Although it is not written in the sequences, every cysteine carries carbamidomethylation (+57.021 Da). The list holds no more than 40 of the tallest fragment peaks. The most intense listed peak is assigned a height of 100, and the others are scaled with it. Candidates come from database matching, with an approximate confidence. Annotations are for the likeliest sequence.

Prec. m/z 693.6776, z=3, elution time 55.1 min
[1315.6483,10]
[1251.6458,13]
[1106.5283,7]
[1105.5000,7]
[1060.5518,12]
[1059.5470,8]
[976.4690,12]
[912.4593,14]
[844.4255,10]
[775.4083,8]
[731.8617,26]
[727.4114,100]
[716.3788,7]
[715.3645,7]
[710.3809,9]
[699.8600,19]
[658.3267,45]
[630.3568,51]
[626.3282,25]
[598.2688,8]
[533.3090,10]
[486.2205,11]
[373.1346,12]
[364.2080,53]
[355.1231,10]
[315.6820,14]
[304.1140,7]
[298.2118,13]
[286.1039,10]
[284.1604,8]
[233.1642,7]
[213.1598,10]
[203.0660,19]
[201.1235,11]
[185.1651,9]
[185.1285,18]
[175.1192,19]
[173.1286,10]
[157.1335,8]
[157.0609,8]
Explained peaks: 175.1192 y1; 203.0660 b2; 286.1039 b3-H2O; 304.1140 b3; 373.1346 b4-H2O; 486.2205 b5-H2O; 626.3282 y15(3+); 658.3267 y10(2+); 699.8600 y11-CH4SO(2+); 731.8617 y11(2+); 775.4083 y6-CH4SO; 976.4690 y7; 1105.5000 y8; 1251.6458 y10-CH4SO; 1315.6483 y10
Peptide: SDTSLIFPLEHEM[+15.9949]LFQR (highly likely)
Modifications: oxidation on M13; Calculated monoisotopic mass: 2078.0143 Da; Matched intensity: 36%; Protein: Aminoglycoside phosphotransferase domain-containing protein (FRAAL0871, Q0RSC5); Neutral mass: 2078.011 Da
Further peaks fit a co-eluting peptide: IALVSCEAFDNMPPSLTGR (3+, m/z 693.34): 185.1285 b2; 298.2118 b3; 630.3568 y6; 727.4114 y7; 844.4255 b8

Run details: Derived from Frankia alni ACN14a. Recorded for this sample: strain: ACN14a. Peptides were generated by digestion with trypsin. Data were collected on Q Exactive.